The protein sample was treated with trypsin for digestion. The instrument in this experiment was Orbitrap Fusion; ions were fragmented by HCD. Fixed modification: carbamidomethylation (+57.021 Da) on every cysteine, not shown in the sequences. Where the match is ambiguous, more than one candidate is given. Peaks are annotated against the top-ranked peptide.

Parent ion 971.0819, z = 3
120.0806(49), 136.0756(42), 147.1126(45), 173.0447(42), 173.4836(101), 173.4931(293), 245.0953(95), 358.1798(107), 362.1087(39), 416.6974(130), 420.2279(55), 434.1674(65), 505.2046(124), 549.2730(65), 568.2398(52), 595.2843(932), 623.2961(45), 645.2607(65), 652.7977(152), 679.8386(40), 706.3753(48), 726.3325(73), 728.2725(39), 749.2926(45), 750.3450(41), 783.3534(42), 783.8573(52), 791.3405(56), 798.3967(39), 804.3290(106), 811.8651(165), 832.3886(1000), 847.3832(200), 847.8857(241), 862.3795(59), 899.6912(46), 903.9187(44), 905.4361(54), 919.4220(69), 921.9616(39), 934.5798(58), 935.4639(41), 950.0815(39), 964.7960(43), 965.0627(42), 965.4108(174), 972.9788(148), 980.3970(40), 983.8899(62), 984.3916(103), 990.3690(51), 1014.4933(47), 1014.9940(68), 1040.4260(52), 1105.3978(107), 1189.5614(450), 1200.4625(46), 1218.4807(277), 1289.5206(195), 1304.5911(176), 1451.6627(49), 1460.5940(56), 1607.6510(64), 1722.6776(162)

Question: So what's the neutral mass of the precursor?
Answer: 2910.224 Da [(m/z − 1.00728) × 3].

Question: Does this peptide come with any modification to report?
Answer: Yes, the following: oxidation on M16.

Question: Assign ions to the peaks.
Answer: 147.1126 [y1+], 420.2279 [y3+], 549.2730 [y4+], 832.3886 [y7+], 416.6974 [y7++], 1189.5614 [y10+], 595.2843 [y10++], 1304.5911 [y11+], 652.7977 [y11++], 1451.6627 [y12+], 726.3325 [y12++], 783.3534 [y13++], 811.8651 [y14++], 847.3832 [y15++], 903.9187 [y16++], 568.2398 [b4+], 728.2725 [b5+], 990.3690 [b7+], 1105.3978 [b8+], 1218.4807 [b9+], 1289.5206 [b10+], 1460.5940 [b12+], 1607.6510 [b13+], 1722.6776 [b14+], 1200.4625 [b9-H2O+], 965.4108 [precursor-NH3+++], 245.0953 [int. PM(ox)], 358.1798 [int. PM(ox)I], 434.1674 [int. GNFD], 120.0806 [imm F], 136.0756 [imm Y], 783.8573 [y13++ isotope], 847.8857 [y15++ isotope]

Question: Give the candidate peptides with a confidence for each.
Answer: EFYQCDFDIAGNFDPM(ox)IPDAECLK, probability 0.99

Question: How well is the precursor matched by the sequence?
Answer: Error in ppm: +1.8 (calculated m/z 971.0802).

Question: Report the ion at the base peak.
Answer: m/z 832.3886, ion y7+, the last 7 residues (PDAECLK), charge 1+.